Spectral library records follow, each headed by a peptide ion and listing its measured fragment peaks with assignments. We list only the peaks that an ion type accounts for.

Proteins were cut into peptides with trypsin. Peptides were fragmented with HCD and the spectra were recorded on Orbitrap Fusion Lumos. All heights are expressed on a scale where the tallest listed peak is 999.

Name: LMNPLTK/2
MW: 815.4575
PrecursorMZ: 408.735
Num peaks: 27
104.053 74 immonium M
129.102 572 y1-18
130.086 98 y1-17
147.113 214 y1
183.149 78 internal-PL-28
197.128 68 internal-LT-18
211.144 61 internal-PL
212.103 118 internal-NP
215.139 108 internal-LT
217.137 999 a2
230.150 128 y2-18
245.132 203 b2
246.090 147 internal-MN
248.160 360 y2
294.181 84 internal-PLT-18
312.191 146 internal-PLT
325.187 238 internal-NPL
343.143 54 internal-MNP
361.244 118 y3
426.235 108 internal-NPLT
440.286 56 y4-18
456.227 50 b4
458.297 699 y4
554.329 102 y5-18
555.315 148 y5-17
572.339 738 y5
703.379 539 y6
Estimated confidence: 0.99

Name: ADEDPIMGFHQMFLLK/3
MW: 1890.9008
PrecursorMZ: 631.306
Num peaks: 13
159.076 404 a2
187.071 585 b2
260.196 159 y2
316.113 140 b3
626.321 365 y10^2
682.863 173 y11^2
731.390 847 y12^2
731.891 999 y12^2 isotope
779.452 181 y6
788.904 194 y13^2
1120.591 291 y9
1251.636 284 y10
1252.637 347 y10 isotope
Estimated confidence: 0.99

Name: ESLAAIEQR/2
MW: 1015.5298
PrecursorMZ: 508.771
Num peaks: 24
102.055 59 a1
157.133 121 internal-LA-28
158.092 27 y1-17
173.128 46 internal-SL-28
175.119 129 y1
183.112 26 internal-SL-18
185.128 32 internal-LA
189.086 64 a2
199.071 159 b2-18
201.123 48 internal-SL
217.082 71 b2
272.160 30 internal-SLA
303.177 259 y2
312.155 268 b3-18
330.165 71 b3
383.192 336 b4-18
432.219 394 y3
454.230 86 b5-18
545.303 602 y4
567.318 33 b6-18
616.341 999 y5
687.378 836 y6
800.462 258 y7
887.495 63 y8
Estimated confidence: 0.99

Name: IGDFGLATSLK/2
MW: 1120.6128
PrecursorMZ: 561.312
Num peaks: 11
120.080 375 immonium F
129.102 222 y1-18
147.112 154 y1
171.112 147 b2
286.139 229 b3
519.314 269 y5
632.393 180 y6
689.418 454 y7
836.485 323 y8
951.516 313 y9
1008.532 999 y10
Estimated confidence: 0.99

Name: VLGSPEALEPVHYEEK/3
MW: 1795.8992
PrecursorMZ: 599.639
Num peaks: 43
147.112 53 y1
185.092 33 internal-SP
185.164 999 a2
199.107 111 internal-PE-28
213.159 350 b2
227.102 273 internal-PE
258.144 106 y2-18
270.181 107 b3
276.155 94 y2
298.139 292 internal-PEA
339.202 28 b4-18
357.213 72 b4
371.154 44 internal-GSPE
405.197 43 y3
411.223 66 internal-PEAL
451.224 69 y7^2
506.739 28 y8-18^2
540.265 145 internal-PEALE
568.260 129 y4
607.804 43 y10^2
608.305 52 y10^2 isotope
626.290 49 internal-PVHYE
654.345 32 b7
672.326 36 y11^2
705.318 173 y5
711.844 48 y12-18^2
720.852 659 y12^2
755.337 79 internal-PVHYEE
764.368 58 y13^2
783.872 78 y14-18^2
784.373 85 y14-17^2
792.877 248 y14^2
793.379 307 y14^2 isotope
849.420 81 y15^2
849.921 95 y15^2 isotope
883.429 39 y7-18
901.439 897 y7
1012.470 124 y8-18
1030.479 331 y8
1143.563 269 y9
1214.601 288 y10
1343.642 83 y11
1440.688 43 y12
Estimated confidence: 0.99